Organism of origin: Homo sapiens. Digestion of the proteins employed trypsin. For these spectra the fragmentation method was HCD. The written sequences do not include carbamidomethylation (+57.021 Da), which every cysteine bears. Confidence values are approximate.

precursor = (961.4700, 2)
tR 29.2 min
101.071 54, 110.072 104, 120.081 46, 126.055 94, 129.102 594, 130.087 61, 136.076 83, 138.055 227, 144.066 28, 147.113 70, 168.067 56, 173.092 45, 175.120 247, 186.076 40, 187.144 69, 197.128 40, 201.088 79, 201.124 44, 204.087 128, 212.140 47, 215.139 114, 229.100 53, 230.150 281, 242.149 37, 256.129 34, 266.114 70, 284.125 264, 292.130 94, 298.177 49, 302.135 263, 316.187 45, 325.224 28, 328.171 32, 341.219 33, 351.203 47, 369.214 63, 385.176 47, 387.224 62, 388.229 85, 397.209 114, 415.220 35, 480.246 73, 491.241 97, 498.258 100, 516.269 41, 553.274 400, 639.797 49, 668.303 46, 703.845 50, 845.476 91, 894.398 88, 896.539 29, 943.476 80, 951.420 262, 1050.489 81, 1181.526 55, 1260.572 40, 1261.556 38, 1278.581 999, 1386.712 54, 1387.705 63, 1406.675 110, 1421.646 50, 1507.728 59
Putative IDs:
#1 EATLTKPMVGPEDAGSYR 0.99
Modifications: none
Formula: C82H132N22O29S
Monoisotopic mass: 1920.9251 Da
Explained intensity: 62%
Protein's organism: Homo sapiens
Order not shown by the fragments: E1-A2, P11-E12, A14-Y17
Fragment assignments: 175.12 = y1; 553.27 = y5; 668.30 = y6; 894.40 = y8; 951.42 = y9; 1050.49 = y10; 1181.53 = y11; 1278.58 = y12; 639.80 = y12 2+; 1406.68 = y13; 703.85 = y13 2+; 1507.73 = y14; 201.09 = b2; 302.14 = b3; 415.22 = b4; 516.27 = b5; 1260.57 = y12-H2O; 1261.56 = y12-NH3; 284.13 = b3-H2O; 397.21 = b4-H2O; 498.26 = b5-H2O; 173.09 = a2; 387.22 = a4; 187.14 = internal-TL-CO; 197.13 = internal-TL-H2O; 212.14 = internal-TK-H2O; 215.14 = internal-TL; 229.10 = internal-PM; 230.15 = internal-TK; 298.18 = internal-TLT-H2O; 316.19 = internal-TLT; 328.17 = internal-PMV; 136.08 = imm. Y